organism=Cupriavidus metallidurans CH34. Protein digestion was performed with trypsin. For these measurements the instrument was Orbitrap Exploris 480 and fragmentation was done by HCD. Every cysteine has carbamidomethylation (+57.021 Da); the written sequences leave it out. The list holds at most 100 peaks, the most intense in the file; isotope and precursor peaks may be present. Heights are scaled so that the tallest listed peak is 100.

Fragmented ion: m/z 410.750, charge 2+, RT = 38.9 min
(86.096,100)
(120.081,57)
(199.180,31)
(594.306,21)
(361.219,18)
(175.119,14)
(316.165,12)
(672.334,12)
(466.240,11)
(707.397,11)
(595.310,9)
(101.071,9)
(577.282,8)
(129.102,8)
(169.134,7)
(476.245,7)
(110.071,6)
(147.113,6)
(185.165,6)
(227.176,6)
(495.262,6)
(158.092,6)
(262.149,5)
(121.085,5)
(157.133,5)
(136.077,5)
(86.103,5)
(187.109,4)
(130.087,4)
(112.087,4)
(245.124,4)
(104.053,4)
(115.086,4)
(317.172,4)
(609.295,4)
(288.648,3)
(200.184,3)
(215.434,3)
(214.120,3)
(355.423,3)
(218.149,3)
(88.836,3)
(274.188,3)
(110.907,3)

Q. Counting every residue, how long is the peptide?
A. Its length is 7 residues.

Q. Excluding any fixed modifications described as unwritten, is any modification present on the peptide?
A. The answer is no.

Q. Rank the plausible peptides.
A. ILVNYAK [98%]

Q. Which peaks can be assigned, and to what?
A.
86.10 imm L/I
199.18 a2
129.10 y1-H2O
147.11 y1
227.18 b2
495.26 y4
136.08 imm Y
130.09 y1-NH3
200.18 a2 iso1
218.15 y2

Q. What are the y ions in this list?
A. y1, y2 and y4.

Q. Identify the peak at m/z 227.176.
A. m/z 227.176 represents b2, namely the first 2 residues (IL), charge 1+.

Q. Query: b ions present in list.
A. b2.

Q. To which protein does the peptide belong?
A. Protein translocase subunit SecY (secY, Q1LI57), residues 243 to 249.